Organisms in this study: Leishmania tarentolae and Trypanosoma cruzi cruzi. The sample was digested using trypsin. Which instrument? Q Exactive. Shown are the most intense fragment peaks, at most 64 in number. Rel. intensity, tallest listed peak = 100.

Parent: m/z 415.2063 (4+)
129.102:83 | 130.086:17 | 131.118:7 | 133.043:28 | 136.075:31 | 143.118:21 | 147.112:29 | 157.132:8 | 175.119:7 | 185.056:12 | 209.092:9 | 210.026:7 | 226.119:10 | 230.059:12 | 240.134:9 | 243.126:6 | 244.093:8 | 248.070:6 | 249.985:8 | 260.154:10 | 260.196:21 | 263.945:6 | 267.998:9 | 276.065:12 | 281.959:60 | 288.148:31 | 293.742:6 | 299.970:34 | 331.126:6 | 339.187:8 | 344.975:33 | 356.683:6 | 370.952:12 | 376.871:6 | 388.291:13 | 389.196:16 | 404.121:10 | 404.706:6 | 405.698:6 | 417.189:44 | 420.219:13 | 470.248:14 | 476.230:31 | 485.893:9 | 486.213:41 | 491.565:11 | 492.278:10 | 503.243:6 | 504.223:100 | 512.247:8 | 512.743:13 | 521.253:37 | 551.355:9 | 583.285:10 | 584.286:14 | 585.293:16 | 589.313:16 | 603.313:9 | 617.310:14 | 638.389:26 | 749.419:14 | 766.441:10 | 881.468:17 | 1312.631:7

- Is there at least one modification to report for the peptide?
  Yes. To report: carbamidomethylation on C6.

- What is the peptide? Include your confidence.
  RMESLC[+57.0215]DQSYKLK, probability 99%

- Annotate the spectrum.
  y1 +K 147.11
y2 +L 260.20
y3 +K 388.29
y4 +Y 551.36
y5 +S 638.39
y6 +Q 766.44
y7 +D 881.47
y8++ +C[+57.0215] 521.25
b2 +RM 288.15
b3 +E 417.19
b4 +S 504.22
b5 +L 617.31
y1-H2O 129.10
y1-NH3 130.09
y6-NH3 749.42
y8-H2O++ 512.25
y8-NH3++ 512.74
b4-H2O 486.21
a2 260.15
a3 389.20
a4 476.23
a5 589.31
int(DQ) 244.09
int(C[+57.0215]D-CO) 248.07
int(C[+57.0215]D) 276.07
int(DQS) 331.13
int(C[+57.0215]DQ) 404.12
int(SYKL) 492.28
imm(C(cam)) 133.04
imm(Y) 136.08

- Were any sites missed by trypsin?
  Total missed: 2 (after R1 and K11).

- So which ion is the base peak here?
  Ion: b4. m/z: 504.223. Corresponds to the first 4 residues (RMES), charge 1+.

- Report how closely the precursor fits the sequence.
  The theoretical m/z is 415.2064, which gives an error of -0.2 ppm.